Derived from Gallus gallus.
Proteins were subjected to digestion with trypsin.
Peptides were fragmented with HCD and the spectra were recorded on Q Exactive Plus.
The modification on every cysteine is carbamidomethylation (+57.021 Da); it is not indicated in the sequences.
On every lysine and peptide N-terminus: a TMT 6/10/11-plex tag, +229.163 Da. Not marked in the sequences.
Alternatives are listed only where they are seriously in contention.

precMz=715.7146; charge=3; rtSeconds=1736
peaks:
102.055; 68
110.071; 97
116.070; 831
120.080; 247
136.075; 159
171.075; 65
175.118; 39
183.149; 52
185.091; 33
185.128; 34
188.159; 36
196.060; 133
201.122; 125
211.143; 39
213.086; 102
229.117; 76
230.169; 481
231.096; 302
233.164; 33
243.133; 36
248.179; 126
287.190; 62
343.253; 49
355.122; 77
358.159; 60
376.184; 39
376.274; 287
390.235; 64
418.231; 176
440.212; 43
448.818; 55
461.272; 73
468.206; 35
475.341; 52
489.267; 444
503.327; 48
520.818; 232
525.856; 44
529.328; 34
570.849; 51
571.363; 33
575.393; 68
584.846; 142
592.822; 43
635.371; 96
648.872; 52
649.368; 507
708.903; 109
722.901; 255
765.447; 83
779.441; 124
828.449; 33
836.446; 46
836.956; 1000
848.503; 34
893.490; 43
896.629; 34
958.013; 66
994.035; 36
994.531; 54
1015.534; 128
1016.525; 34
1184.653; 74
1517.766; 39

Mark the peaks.
116.07 is y1 +P; 231.10 is y2 +D; 287.19 is b1 +G; 418.23 is b2 +M; 489.27 is b3 +A; 520.82 is b6^2 +PPK; 584.85 is b7^2 +Q; 649.37 is b8^2 +E; 722.90 is b9^2 +F; 779.44 is b10^2 +L; 836.96 is b11^2 +D; 893.49 is b12^2 +I; 958.01 is b13^2 +E; 1015.53 is b14^2 +D; 213.09 is y2-18; 828.45 is b11-17^2; 390.24 is a2; 461.27 is a3; 201.12 is internal-LD-28; 229.12 is internal-LD; 243.13 is internal-IE; 358.16 is internal-DIE; 376.18 is internal-FLD; 102.06 is Imm-E; 120.08 is Imm-F; 230.17 is tag ion

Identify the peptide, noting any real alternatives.
GMAPPKQEFLDIEDP - secure, 99%

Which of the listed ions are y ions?
y1 and y2.